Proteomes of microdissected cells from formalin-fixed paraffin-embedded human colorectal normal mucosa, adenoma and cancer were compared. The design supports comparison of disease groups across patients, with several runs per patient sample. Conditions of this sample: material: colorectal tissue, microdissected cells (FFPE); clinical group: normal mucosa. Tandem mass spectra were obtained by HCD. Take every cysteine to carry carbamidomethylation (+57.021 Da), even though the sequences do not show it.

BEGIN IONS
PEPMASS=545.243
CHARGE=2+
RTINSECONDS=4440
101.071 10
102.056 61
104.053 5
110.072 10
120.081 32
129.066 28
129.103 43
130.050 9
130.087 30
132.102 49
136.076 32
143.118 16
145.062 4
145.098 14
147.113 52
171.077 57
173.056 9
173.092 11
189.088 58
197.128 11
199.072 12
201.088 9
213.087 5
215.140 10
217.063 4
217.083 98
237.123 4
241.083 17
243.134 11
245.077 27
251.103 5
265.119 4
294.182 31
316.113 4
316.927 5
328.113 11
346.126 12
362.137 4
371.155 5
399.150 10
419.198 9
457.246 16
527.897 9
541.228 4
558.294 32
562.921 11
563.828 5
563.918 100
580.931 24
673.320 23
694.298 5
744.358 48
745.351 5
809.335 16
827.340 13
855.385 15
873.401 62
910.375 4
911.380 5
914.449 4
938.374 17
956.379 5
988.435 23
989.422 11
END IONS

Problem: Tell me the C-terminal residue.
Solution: Residue: lysine (K).

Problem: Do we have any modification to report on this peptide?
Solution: Yes (deamidation on N5).

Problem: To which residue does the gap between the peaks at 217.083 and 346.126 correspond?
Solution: Delta = 129.043; match: glutamate (E) (residue mass 129.043).

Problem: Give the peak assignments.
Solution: [(217.083, "b2"), (873.401, "y7"), (102.056, "imm(E)"), (189.088, "a2"), (147.113, "y1"), (744.358, "y6"), (129.103, "y1-H2O"), (558.294, "y4"), (136.076, "imm(Y)"), (120.081, "imm(F)"), (294.182, "y2"), (130.087, "y1-NH3"), (245.077, "int. DE"), (988.435, "y8"), (673.320, "y5"), (457.246, "y3"), (855.385, "y7-H2O"), (346.126, "b3"), (199.072, "b2-H2O"), (173.092, "int. EA-CO"), (328.113, "b3-H2O"), (399.150, "b4-H2O"), (201.088, "int. EA"), (265.119, "int. TY"), (316.113, "int. DEA"), (237.123, "int. TY-CO")]

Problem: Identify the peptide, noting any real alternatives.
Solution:
- TDEAN(deam)TYFK	almost certain, 99%

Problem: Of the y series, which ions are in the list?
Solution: y1, y2, y3, y4, y5, y6, y7 and y8.

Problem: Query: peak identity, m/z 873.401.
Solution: It is y7 at m/z 873.401: the last 7 residues (EANTYFK), charge 1+.

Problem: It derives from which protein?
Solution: Intelectin-1 (ITLN1, Q8WWA0), residues 19 to 27.